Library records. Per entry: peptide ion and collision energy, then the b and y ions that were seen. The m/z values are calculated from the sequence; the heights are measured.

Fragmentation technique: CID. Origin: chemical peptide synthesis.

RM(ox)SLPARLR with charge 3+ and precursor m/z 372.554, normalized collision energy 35
144.605 (1) "y2++"
152.576 (1) "b2++"
175.119 (81) "y1+"
196.092 (19) "b3++"
252.634 (3) "b4++"
258.174 (4) "y4++"
288.203 (30) "y2+"
301.160 (15) "b5++"
304.144 (13) "b2+"
306.701 (56) "y5++"
336.679 (32) "b6++"
363.243 (31) "y6++"
391.176 (70) "b3+"
406.759 (51) "y7++"
414.729 (100) "b7++"
444.304 (5) "y3+"
471.271 (63) "b8++"
480.276 (90) "y8++"
504.260 (56) "b4+"
515.341 (7) "y4+"
601.313 (3) "b5+"
612.394 (21) "y5+"
672.350 (2) "b6+"
725.478 (1) "y6+"
812.510 (2) "y7+"
828.451 (1) "b7+"

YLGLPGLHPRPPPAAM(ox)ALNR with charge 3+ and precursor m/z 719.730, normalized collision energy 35
237.145 (1) "y4++"
277.155 (43) "b2+"
289.162 (4) "y2+"
334.176 (100) "b3+"
346.181 (3) "y6++"
402.246 (7) "y3+"
426.242 (1) "b8++"
430.226 (3) "y8++"
447.260 (31) "b4+"
473.283 (4) "y4+"
478.753 (5) "y9++"
527.279 (46) "y10++"
544.313 (5) "b5+"
552.819 (7) "b10++"
601.334 (7) "b6+"
601.346 (7) "b11++"
605.330 (5) "y11++"
620.318 (4) "y5+"
649.872 (3) "b12++"
653.856 (100) "y12++"
691.356 (10) "y6+"
714.419 (1) "b7+"
722.385 (2) "y13++"
733.917 (1) "b14++"
762.393 (4) "y7+"
769.436 (2) "b15++"
778.928 (14) "y14++"
807.438 (30) "y15++"
842.953 (1) "b16++"
851.477 (28) "b8+"
859.445 (5) "y8+"
878.472 (2) "b17++"
935.014 (2) "b18++"
948.530 (3) "b9+"
956.498 (4) "y9+"
992.035 (3) "b19++"
997.559 (9) "y19++"
1053.551 (11) "y10+"
1104.631 (19) "b10+"
1201.684 (1) "b11+"
1209.652 (1) "y11+"
1306.705 (1) "y12+"
1537.864 (1) "b15+"
1869.020 (1) "b18+"

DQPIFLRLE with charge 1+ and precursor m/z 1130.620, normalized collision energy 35
341.146 (1) "b3+"
417.246 (1) "y3+"
454.230 (1) "b4+"
530.330 (1) "y4+"
601.298 (1) "b5+"
677.398 (1) "y5+"
714.382 (1) "b6+"
790.482 (2) "y6+"
870.483 (12) "b7+"
887.535 (6) "y7+"
983.567 (16) "b8+"
1015.594 (100) "y8+"

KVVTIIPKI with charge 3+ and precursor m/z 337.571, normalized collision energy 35
132.102 (1) "y1+"
164.123 (1) "b3++"
179.128 (4) "y3++"
214.647 (1) "b4++"
228.171 (1) "b2+"
235.670 (11) "y4++"
260.197 (1) "y2+"
271.189 (2) "b5++"
292.213 (3) "y5++"
327.239 (1) "b3+"
327.731 (88) "b6++"
357.250 (100) "y3+"
376.257 (1) "b7++"
392.271 (1) "y7++"
428.287 (9) "b4+"
440.305 (1) "b8++"
441.805 (1) "y8++"
470.334 (19) "y4+"
541.371 (58) "b5+"
583.418 (1) "y5+"
654.455 (2) "b6+"
684.465 (1) "y6+"